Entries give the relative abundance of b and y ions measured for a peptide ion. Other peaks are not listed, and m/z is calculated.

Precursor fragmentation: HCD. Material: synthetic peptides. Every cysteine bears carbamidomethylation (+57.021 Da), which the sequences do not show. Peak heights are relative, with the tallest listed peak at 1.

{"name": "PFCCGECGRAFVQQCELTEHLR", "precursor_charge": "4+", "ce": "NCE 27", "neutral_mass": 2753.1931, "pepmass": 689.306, "mass": [175.119,245.128,288.203,328.180,384.722,405.159,425.262,529.258,554.305,593.288,598.226,655.352,657.317,668.656,671.760,706.851,721.294,730.677,768.436,784.021,785.323,837.365,849.353,886.387,893.954,897.479,922.465,993.889,1057.510,1185.568], "rel_int": [0.152,0.395,0.144,0.118,0.130,0.210,0.220,0.172,0.360,0.106,0.088,1.000,0.135,0.237,0.442,0.093,0.809,0.117,0.783,0.158,0.698,0.979,0.385,0.442,0.167,0.518,0.084,0.400,0.397,0.147], "ann": ["y1","b2","y2","y5(2+)","y6(2+)","b3","y3","y8(2+)","y4","y9(2+)","b10(2+)","y5","y10(2+)","y16(3+)","b11(2+)","y11(2+)","b12(2+)","y18(3+)","y6","y19(3+)","b13(2+)","y20(3+)","b14(2+)","y21(3+)","y14(2+)","y7","y15(2+)","b16(2+)","y8","y9"]}

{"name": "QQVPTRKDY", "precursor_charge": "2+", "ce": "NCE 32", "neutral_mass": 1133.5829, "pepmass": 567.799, "mass": [182.081,257.124,297.108,356.193,390.206,419.748,425.203,439.740,477.262,503.769,554.293,581.304,682.352,710.394,779.405,838.489,878.473,953.516,1006.532], "rel_int": [0.017,0.188,0.017,0.076,0.243,0.004,0.018,0.039,0.100,0.007,0.002,0.029,0.044,0.010,1.000,0.008,0.310,0.004,0.022], "ann": ["y1","b2","y2","b3","y6(2+)","b7(2+)","y3","y7(2+)","b8(2+)","y8(2+)","b5","y4","y5","b6","y6","b7","y7","b8","y8"]}

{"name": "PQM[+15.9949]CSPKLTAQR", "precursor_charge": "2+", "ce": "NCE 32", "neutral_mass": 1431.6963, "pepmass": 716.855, "mass": [175.119,226.119,373.154,374.215,475.262,588.346,604.300,668.329,716.441,813.494,900.526,1060.557,1207.592], "rel_int": [0.270,0.921,0.231,0.172,0.294,0.334,0.339,0.259,0.359,1.000,0.381,0.614,0.520], "ann": ["y1","b2","b3","y3","y4","y5","y10(2+)","y11(2+)","y6","y7","y8","y9","y10"]}

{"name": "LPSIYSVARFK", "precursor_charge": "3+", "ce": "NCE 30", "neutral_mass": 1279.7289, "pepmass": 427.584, "mass": [147.113,211.144,261.163,294.181,298.176,310.698,354.214,411.260,435.745,450.282,492.287,521.319,535.803,584.330,620.388,707.420,870.483,983.567,1070.599], "rel_int": [0.046,0.132,0.012,0.040,0.194,0.022,0.047,0.014,0.268,0.076,0.174,0.528,1.000,0.392,0.271,0.687,0.784,0.151,0.183], "ann": ["y1","b2","y4(2+)","y2","b3","y5(2+)","y6(2+)","b4","y7(2+)","y3","y8(2+)","y4","y9(2+)","y10(2+)","y5","y6","y7","y8","y9"]}

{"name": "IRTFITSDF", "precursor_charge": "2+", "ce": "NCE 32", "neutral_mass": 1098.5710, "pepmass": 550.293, "mass": [166.086,259.658,270.192,281.113,366.724,368.145,371.240,469.193,518.309,631.393,732.440,819.472,934.499,986.494], "rel_int": [0.798,0.006,0.058,0.437,0.094,0.041,0.027,0.039,0.264,0.719,0.330,0.263,1.000,0.014], "ann": ["y1","b4(2+)","b2","y2","b6(2+)","y3","b3","y4","b4","b5","b6","b7","b8","y8"]}

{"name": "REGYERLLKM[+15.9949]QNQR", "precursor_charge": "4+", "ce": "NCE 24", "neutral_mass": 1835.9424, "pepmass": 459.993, "mass": [175.119,286.151,303.178,343.172,346.661,396.193,401.564,410.708,417.220,431.564,452.735,467.250,474.250,506.236,509.277,512.265,517.940,523.792,545.279,554.951,560.954,573.325,635.278], "rel_int": [0.142,0.069,0.161,0.048,0.266,0.156,0.328,0.061,0.374,0.095,0.072,0.119,0.165,0.091,0.279,0.072,0.110,0.154,0.271,0.091,0.200,1.000,0.101], "ann": ["y1","b2","y2","b3","y5(2+)","b6(2+)","y9(3+)","y6(2+)","y3","b10(3+)","b7(2+)","y7(2+)","b11(3+)","b4","b8(2+)","b12(3+)","y12(3+)","y8(2+)","y4","b13(3+)","y13(3+)","b9(2+)","b5"]}

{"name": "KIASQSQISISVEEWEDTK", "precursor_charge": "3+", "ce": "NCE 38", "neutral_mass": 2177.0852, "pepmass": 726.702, "mass": [147.113,242.186,248.160,313.223,363.187,400.255,472.264,492.230,528.314,615.346,678.309,743.405,807.352,856.489,936.395,943.521,1035.463,1122.495,1235.579,1322.611], "rel_int": [0.486,0.100,1.000,0.158,0.612,0.089,0.126,0.454,0.267,0.280,0.578,0.894,0.369,0.384,0.701,0.251,0.224,0.636,0.149,0.089], "ann": ["y1","b2","y2","b3","y3","b4","b9(2+)","y4","b5","b6","y5","b7","y6","b8","y7","b9","y8","y9","y10","y11"]}

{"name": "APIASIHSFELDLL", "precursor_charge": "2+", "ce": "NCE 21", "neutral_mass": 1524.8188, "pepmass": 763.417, "mass": [132.102,169.097,245.186,282.181,353.218,360.213,440.250,462.751,473.297,527.272,553.334,583.814,602.340,622.830,641.327,679.372,690.393,697.869,727.898,749.408,777.425,836.440,924.494,973.499,1053.536,1086.583,1166.620,1173.615,1244.652,1281.647,1357.736,1394.731], "rel_int": [0.013,0.020,0.117,0.038,0.029,0.047,0.008,0.001,0.028,0.029,0.008,0.042,0.013,0.001,1.000,0.004,0.023,0.481,0.020,0.004,0.009,0.005,0.023,0.011,0.055,0.006,0.087,0.020,0.025,0.209,0.010,0.018], "ann": ["y1","b2","y2","b3","b4","y3","b5","b9(2+)","y4","b10(2+)","b6","b11(2+)","y5","y11(2+)","b12(2+)","y12(2+)","b7","b13(2+)","y13(2+)","y6","b8","y7","b9","y8","b10","y9","b11","y10","y11","b12","y12","b13"]}

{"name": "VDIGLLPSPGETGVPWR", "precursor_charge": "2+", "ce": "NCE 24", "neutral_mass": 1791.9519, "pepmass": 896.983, "mass": [328.187,385.208,458.251,498.292,499.756,591.799,611.376,614.341,648.341,715.389,789.936,795.461,998.505,1085.537,1182.590,1295.674,1335.715,1408.758,1465.780], "rel_int": [0.031,0.041,0.123,0.207,0.030,0.098,0.246,0.010,0.102,0.012,0.048,0.013,0.069,0.014,1.000,0.121,0.034,0.013,0.015], "ann": ["b3","b4","y3","b5","y9(2+)","y11(2+)","b6","y5","y12(2+)","y6","y15(2+)","b8","y9","y10","y11","y12","b14","y13","y14"]}

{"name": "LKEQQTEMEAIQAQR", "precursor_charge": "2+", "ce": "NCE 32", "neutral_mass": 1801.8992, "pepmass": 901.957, "mass": [175.119,242.186,303.178,371.229,374.215,499.287,502.273,615.357,627.346,686.394,728.394,815.437,845.415,857.436,946.477,988.477,1075.520,1117.519,1176.568,1188.557,1301.641,1304.626,1432.685,1561.728], "rel_int": [0.212,0.387,0.076,0.369,0.295,0.064,0.457,0.236,0.115,0.529,0.044,0.389,0.481,0.132,0.686,0.055,0.554,0.059,1.000,0.049,0.039,0.477,0.211,0.349], "ann": ["y1","b2","y2","b3","y3","b4","y4","y5","b5","y6","b6","y7","y14(2+)","b7","y8","b8","y9","b9","y10","b10","b11","y11","y12","y13"]}

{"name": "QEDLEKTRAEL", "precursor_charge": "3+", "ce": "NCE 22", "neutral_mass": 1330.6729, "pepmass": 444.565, "mass": [132.102,258.108,359.216,373.135,423.738,480.280,488.283,537.793,589.330,602.314,615.262,717.425], "rel_int": [0.318,0.026,0.133,0.021,0.343,0.365,0.034,1.000,0.198,0.290,0.020,0.081], "ann": ["y1","b2","y6(2+)","b3","y7(2+)","y8(2+)","y4","y9(2+)","y5","y10(2+)","b5","y6"]}